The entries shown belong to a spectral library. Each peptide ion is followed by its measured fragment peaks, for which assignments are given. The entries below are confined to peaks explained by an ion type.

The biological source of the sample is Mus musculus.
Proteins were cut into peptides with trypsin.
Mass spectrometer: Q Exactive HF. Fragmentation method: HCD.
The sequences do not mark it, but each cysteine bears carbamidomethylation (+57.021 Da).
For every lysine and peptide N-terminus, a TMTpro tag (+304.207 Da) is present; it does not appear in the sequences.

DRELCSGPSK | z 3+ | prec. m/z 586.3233
> mass=305.215, height=100.0 "tag ion"
> mass=318.206, height=14.6 "y3++"
> mass=420.242, height=31.5 "b1"
> mass=451.320, height=92.2 "y1"
> mass=520.342, height=31.9 "y2-H2O"
> mass=538.352, height=36.4 "y2"
> mass=561.781, height=14.1 "b7++"
> mass=635.405, height=32.5 "y3"
> mass=669.362, height=12.1 "y9++"
> mass=669.863, height=12.4 "y9++ iso1"
> mass=688.359, height=40.5 "b3-NH3"
> mass=692.426, height=15.9 "y4"
Confidence: very high